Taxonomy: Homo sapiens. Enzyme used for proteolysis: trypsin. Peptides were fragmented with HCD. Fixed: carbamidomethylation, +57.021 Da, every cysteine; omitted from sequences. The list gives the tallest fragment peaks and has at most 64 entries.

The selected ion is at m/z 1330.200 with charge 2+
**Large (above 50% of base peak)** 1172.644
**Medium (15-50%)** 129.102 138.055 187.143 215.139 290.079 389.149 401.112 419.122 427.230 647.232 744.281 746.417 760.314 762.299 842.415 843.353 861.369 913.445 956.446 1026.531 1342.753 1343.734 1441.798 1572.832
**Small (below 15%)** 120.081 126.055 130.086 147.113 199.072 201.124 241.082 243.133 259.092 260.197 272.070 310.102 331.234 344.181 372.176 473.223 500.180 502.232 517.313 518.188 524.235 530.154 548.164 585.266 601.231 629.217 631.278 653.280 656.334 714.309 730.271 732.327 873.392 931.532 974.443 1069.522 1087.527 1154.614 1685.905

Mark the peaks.
147.113 is y1 +K, 260.197 is y2 +L, 331.234 is y3 +A, 517.313 is y4 +W, 746.417 is y6 +TQ, 931.532 is y8 +GK, 1172.644 is y11 +PGS, 1342.753 is y13 +GL, 1441.798 is y14 +V, 1572.832 is y15 +M, 215.139 is b2 +TI, 344.181 is b3 +E, 473.223 is b4 +E, 762.299 is b6 +CE, 861.369 is b7 +V, 974.443 is b8 +I, 1087.527 is b9 +L, 129.102 is y1-H2O, 130.086 is y1-NH3, 1154.614 is y11-H2O, 744.281 is b6-H2O, 843.353 is b7-H2O, 956.446 is b8-H2O, 1069.522 is b9-H2O, 187.143 is a2, 241.082 is internal EE-H2O, 243.133 is internal IE, 259.092 is internal EE, 272.070 is internal EC-H2O, 290.079 is internal EC, 372.176 is internal IEE, 389.149 is internal CEV, 401.112 is internal EEC-H2O, 419.122 is internal EEC, 427.230 is internal PGSGK, 502.232 is internal CEVI, 518.188 is internal ECEV, 548.164 is internal EECE

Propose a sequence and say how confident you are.
#1 TIEECEVILMVGLPGSGKTQWALK (99%)

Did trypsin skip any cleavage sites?
1 missed: after K18.

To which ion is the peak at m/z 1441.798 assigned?
Identity of m/z 1441.798: y14 - the last 14 residues (VGLPGSGKTQWALK), charge 1+.

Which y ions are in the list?
y1, y2, y3, y4, y6, y8, y11, y13, y14 and y15.